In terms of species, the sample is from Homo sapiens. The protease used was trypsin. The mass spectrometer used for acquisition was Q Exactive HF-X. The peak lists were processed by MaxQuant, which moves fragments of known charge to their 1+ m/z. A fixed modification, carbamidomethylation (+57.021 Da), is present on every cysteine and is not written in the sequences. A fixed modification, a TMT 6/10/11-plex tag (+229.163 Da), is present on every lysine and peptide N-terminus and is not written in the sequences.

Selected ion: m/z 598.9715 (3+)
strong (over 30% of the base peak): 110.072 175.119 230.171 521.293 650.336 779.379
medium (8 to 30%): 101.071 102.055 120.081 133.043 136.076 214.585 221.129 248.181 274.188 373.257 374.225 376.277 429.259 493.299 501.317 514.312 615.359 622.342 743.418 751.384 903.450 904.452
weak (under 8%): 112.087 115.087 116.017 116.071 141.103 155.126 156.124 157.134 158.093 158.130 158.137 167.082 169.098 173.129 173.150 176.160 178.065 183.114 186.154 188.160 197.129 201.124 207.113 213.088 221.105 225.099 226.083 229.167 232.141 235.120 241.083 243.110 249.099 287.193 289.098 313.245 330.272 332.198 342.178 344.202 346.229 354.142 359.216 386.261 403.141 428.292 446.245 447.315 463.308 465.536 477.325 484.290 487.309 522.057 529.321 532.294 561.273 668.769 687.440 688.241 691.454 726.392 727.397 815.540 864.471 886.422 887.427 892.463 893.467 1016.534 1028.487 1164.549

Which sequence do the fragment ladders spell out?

The 3+ precursor ion, m/z 598.9715, has neutral mass 1793.893 Da.

Reading from the C-terminal end, the y series starts at water plus a proton (19.018):
y1 175.119: +156.101 = R
y2 274.188: +99.069 = V
y3 373.257: +99.069 = V
y4 501.317: +128.060 = Q
y5 615.359: +114.042 = N
y6 743.418: +128.059 = Q
y7 903.450: +160.032 = C(+57.02)
y8 1016.534: +113.084 = L/I
Final y -> MH+: 778.37 = residues left unassigned

b series, read from the N-terminus, beginning at a proton (1.007):
b1 287.193: +286.186 = G with the terminal +229.16
b2 374.225: +87.032 = S
b3 521.293: +147.068 = F
b4 650.336: +129.043 = E
b5 779.379: +129.043 = E
b6 892.463: +113.084 = L/I

We match the spectrum to GSFEELCQNQVVR, calculated mass 1793.893 Da. Telling L from I takes more than these masses.

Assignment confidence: 0.99
Fragment annotation:
- 175.119: y1
- 274.188: y2
- 373.257: y3
- 501.317: y4
- 615.359: y5
- 743.418: y6
- 903.450: y7
- 1016.534: y8
- 287.193: b1
- 374.225: b2
- 521.293: b3
- 650.336: b4
- 779.379: b5
- 892.463: b6
- 158.093: y1-NH3
- 484.290: y4-NH3
- 726.392: y6-NH3
- 886.422: y7-NH3
- 346.229: a2
- 493.299: a3
- 622.342: a4
- 751.384: a5
- 864.471: a6
- 342.178: int NQV
- 403.141: int CQN
- 101.071: Q immonium
- 102.055: E immonium
- 112.087: R-NH3 immonium
- 120.081: F immonium
- 133.043: C(cam) immonium
- 230.171: intact tag